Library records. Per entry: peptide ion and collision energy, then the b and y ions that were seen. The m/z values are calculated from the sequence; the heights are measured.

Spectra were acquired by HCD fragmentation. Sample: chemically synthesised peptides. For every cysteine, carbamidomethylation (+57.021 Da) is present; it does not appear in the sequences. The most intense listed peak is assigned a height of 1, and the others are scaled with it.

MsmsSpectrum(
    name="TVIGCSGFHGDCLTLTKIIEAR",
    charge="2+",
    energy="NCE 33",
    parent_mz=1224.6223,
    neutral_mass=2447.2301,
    msms={175.119: (1.00, "y1"), 201.123: (0.28, "b2"), 246.156: (0.79, "y2"), 314.207: (0.38, "b3"), 375.199: (0.57, "y3"), 488.283: (0.67, "y4"), 601.367: (0.57, "y5")}
)

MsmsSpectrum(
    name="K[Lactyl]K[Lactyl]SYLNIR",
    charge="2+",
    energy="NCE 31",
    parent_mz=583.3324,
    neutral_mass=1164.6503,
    msms={175.119: (0.29, "y1"), 288.203: (0.08, "y2"), 326.171: (0.06, "b4(2+)"), 382.713: (0.03, "b5(2+)"), 401.239: (0.21, "b2"), 402.246: (0.14, "y3"), 439.735: (0.02, "b6(2+)"), 488.271: (0.06, "b3"), 515.330: (0.20, "y4"), 651.335: (0.01, "b4"), 678.393: (0.11, "y5"), 764.419: (0.01, "b5"), 765.425: (1.00, "y6"), 965.541: (0.28, "y7")}
)

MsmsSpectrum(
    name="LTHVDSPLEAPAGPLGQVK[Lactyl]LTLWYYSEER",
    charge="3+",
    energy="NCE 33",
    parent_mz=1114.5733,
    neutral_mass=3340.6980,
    msms={175.119: (0.65, "y1"), 304.162: (0.09, "y2"), 327.166: (0.15, "b6(2+)"), 352.198: (0.22, "b3"), 451.266: (0.18, "b4"), 520.236: (0.23, "y4"), 566.293: (0.17, "b5"), 653.325: (0.41, "b6"), 683.299: (0.28, "y5"), 846.363: (0.46, "y6"), 863.462: (0.15, "b8"), 893.954: (0.11, "y13(2+)"), 922.465: (0.08, "y14(2+)"), 992.505: (0.36, "b9"), 1032.442: (1.00, "y7"), 1048.573: (0.12, "b20(2+)"), 1063.542: (0.82, "b10"), 1140.089: (0.17, "y19(2+)"), 1145.526: (0.58, "y8"), 1231.632: (0.10, "b12"), 1246.574: (0.93, "y9"), 1288.653: (0.21, "b13"), 1359.658: (0.79, "y10"), 1559.774: (0.81, "y11"), 1658.842: (0.17, "y12"), 1786.901: (0.98, "y13"), 1843.922: (0.17, "y14")}
)

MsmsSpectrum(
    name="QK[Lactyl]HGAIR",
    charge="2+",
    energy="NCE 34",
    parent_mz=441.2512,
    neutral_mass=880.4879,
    msms={175.119: (1.00, "y1"), 262.135: (0.07, "b4(2+)"), 288.203: (0.22, "y2"), 329.182: (0.01, "b2"), 359.240: (0.88, "y3"), 416.262: (0.01, "y4"), 466.241: (0.01, "b3"), 523.262: (0.11, "b4"), 594.299: (0.13, "b5"), 707.383: (0.02, "b6")}
)

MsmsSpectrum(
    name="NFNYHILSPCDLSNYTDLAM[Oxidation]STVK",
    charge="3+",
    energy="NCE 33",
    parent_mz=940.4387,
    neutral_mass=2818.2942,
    msms={147.113: (0.30, "y1"), 246.181: (0.14, "y2"), 262.119: (0.44, "b2"), 347.229: (0.20, "y3"), 376.162: (0.18, "b3"), 434.261: (0.25, "y4"), 539.225: (0.13, "b4"), 581.296: (0.26, "y5"), 652.333: (0.54, "y6"), 676.284: (0.64, "b5"), 765.417: (0.39, "y7"), 789.368: (0.87, "b6"), 880.444: (0.61, "y8"), 902.452: (0.91, "b7"), 981.492: (1.00, "y9"), 989.484: (0.96, "b8"), 1144.555: (0.44, "y10"), 1258.598: (0.33, "y11"), 1345.630: (0.38, "y12"), 1573.741: (0.05, "y14")}
)

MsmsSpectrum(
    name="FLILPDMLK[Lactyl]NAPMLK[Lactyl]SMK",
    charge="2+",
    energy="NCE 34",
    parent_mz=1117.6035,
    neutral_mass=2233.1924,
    msms={147.113: (0.05, "y1"), 261.160: (1.00, "b2"), 278.153: (0.02, "y2"), 365.185: (0.10, "y3"), 374.244: (0.32, "b3"), 487.328: (0.01, "b4"), 565.301: (0.13, "y4"), 646.341: (0.01, "y10(2+)"), 678.385: (0.09, "y5"), 809.426: (0.01, "y6"), 830.448: (0.01, "b7"), 874.443: (0.02, "y14(2+)"), 906.479: (0.53, "y7"), 930.985: (0.01, "y15(2+)"), 943.532: (0.01, "b8"), 977.516: (0.18, "y8"), 1091.559: (0.21, "y9"), 1291.675: (0.17, "y10"), 1404.759: (0.06, "y11"), 1535.799: (0.05, "y12"), 1650.826: (0.02, "y13"), 1747.879: (0.24, "y14"), 1860.963: (0.02, "y15")}
)